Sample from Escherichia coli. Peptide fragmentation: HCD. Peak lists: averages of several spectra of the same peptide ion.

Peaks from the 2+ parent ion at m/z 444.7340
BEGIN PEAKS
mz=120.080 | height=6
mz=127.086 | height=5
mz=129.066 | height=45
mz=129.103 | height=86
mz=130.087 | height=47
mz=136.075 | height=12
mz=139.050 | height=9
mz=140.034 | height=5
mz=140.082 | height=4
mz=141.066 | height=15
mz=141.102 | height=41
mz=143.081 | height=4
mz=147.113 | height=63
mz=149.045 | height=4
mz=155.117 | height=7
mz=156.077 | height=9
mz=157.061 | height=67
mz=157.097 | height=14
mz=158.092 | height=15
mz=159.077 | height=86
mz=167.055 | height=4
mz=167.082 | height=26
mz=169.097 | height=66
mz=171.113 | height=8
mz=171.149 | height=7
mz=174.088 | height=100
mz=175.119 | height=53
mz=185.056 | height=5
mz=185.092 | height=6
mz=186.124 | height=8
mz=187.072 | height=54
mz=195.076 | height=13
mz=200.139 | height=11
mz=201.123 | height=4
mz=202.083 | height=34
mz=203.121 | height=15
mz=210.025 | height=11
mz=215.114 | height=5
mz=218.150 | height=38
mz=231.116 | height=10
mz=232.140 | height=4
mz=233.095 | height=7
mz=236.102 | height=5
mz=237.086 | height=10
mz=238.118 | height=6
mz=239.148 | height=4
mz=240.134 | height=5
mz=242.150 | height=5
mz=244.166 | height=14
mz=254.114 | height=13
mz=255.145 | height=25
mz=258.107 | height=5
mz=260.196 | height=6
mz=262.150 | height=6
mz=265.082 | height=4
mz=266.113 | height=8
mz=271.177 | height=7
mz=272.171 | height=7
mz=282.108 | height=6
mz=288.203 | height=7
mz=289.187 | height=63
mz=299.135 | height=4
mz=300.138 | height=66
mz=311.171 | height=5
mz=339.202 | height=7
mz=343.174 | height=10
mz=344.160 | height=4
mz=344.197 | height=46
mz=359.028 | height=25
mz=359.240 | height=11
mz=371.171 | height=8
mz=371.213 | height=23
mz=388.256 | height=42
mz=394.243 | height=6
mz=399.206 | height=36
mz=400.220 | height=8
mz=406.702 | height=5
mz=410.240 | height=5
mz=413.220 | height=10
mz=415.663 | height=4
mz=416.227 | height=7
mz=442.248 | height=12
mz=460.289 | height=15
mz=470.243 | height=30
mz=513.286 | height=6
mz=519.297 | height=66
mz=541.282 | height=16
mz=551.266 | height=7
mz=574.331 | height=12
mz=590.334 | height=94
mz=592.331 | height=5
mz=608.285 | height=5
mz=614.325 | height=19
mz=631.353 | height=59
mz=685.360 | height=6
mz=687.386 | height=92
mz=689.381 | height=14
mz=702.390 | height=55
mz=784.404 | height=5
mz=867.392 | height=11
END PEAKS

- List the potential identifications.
  NSPAMVAAK
Chance of being right: 0.99

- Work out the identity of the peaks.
  y1-H2O (129.103); y1-NH3 (130.087); y1 (147.113); a2 (174.088); b2-NH3 (185.056); y2-H2O (200.139); y2-NH3 (201.123); b2 (202.083); y2 (218.150); internal VAA (242.150); y3-H2O (271.177); b3-NH3 (282.108); y3 (289.187); b3 (299.135); internal PAM (300.138); y7²⁺ (344.197); y4 (388.256); internal PAMV (399.206); internal PAMVA (470.243); y5 (519.297); internal PAMVAA (541.282); y6 (590.334); y7 (687.386)

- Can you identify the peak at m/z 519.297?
  The ion y5 gives the peak at m/z 519.297; it corresponds to the last 5 residues (MVAAK), charge 1+.

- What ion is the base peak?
  The identity of the m/z 174.088 peak is a2: the first 2 residues (NS), charge 1+, minus CO.

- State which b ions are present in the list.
  b2 and b3.